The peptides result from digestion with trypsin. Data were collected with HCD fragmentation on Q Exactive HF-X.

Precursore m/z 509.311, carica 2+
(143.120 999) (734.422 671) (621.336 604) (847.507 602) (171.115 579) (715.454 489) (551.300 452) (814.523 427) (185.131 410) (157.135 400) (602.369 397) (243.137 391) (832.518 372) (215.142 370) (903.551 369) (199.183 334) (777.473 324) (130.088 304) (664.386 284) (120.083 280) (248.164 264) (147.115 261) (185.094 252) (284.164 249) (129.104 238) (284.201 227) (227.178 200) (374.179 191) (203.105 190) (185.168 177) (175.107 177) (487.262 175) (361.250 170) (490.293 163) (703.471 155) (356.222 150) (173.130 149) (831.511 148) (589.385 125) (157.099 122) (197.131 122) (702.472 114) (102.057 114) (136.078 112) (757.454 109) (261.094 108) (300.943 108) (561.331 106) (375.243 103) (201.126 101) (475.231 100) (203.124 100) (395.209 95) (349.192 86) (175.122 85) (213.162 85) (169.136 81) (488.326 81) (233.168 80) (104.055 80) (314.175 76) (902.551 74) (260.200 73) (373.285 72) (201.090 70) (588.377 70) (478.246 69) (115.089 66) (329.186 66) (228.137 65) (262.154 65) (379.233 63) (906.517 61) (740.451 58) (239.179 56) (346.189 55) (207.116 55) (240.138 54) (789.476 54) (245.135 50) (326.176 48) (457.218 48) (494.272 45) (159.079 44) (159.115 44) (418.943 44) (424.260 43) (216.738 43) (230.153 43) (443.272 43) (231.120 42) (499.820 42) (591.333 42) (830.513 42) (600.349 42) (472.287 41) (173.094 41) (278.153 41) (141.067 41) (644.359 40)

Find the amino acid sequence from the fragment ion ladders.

The precursor appears at m/z 509.311 with charge 2+; its neutral mass is 1016.607 Da.

Here is the y series, read from the C-terminus and starting from water plus a proton (19.018):
y1 147.115: +128.097 = K
y2 248.164: +101.049 = T
y3 361.250: +113.086 = L/I
y4 490.293: +129.043 = E
y5 621.336: +131.043 = M
y6 734.422: +113.086 = L/I
y7 847.507: +113.085 = L/I
MH+ minus the last y ion: 170.11 = a gap (could be A + V, or G + L/I, in either order)

b ladder, starting at 1.007 for a proton, read from the N-terminus:
b2 171.115: +170.108 = a gap (could be A + V, or G + L/I, in either order)
b3 284.201: +113.086 = L/I

Sequence with mass gaps: [gap 170.108]LLMELTK. L stands for leucine or isoleucine, which have the same mass.

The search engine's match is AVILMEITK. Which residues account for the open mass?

170.108 Da is AV, whose residues add up to 170.106.
Whole peptide: calculated 1016.594 Da, measured 1016.607.

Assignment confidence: 99%
Marked peaks:
147.115 y1
248.164 y2
361.250 y3
490.293 y4
621.336 y5
734.422 y6
847.507 y7
424.260 y7++
171.115 b2
284.201 b3
129.104 y1-H2O
130.088 y1-NH3
230.153 y2-H2O
472.287 y4-H2O
143.120 a2
374.179 internal LME
475.231 internal MEIT
487.262 internal ILME
102.057 Imm-E
104.055 Imm-M